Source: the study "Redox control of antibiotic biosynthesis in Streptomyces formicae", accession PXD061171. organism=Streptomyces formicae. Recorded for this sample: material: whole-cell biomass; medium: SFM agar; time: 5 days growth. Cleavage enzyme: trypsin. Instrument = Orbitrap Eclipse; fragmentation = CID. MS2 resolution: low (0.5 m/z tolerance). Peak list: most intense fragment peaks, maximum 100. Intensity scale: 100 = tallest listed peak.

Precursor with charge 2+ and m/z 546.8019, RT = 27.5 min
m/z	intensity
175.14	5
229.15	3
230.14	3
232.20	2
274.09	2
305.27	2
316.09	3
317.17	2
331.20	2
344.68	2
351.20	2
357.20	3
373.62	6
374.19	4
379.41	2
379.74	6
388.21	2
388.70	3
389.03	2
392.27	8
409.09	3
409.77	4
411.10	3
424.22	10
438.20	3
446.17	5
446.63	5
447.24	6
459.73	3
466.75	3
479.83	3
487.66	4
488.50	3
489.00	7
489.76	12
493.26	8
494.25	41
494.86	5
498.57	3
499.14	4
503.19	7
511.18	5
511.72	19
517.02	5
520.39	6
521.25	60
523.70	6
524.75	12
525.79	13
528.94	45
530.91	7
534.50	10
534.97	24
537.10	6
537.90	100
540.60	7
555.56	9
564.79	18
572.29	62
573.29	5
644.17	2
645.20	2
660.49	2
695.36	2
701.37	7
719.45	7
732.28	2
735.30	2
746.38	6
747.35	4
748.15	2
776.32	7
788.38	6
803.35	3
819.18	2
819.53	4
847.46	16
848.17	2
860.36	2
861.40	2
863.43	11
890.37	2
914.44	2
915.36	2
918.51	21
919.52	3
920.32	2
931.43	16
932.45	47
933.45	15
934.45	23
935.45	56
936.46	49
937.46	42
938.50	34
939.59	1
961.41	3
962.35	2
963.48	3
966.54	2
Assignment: (+304.21)-SEPTGAAR
Probability correct: 98%
Modified residues: a TMTpro tag on the N-terminus | Elemental formula: C39[13C]7H78N12[15N]2O16 | Calculated mass: 1091.5896 Da | Precursor error: -0.3 ppm | Matched intensity: 30% | Bonds covered: 6 of 7 | Measured neutral mass: 1091.589 Da | Order taken from the database: P3-T4
Ion assignments:
- 175.14: y1
- 374.19: y4
- 572.29: y6
- 392.27: b1
- 521.25: b2
- 719.45: b4
- 776.32: b5
- 847.46: b6
- 918.51: b7
- 357.20: y4-NH3
- 503.19: b2-H2O
- 493.26: a2
- 537.90: precursor-H2O²⁺
- 573.29: y6+i
- 919.52: b7+i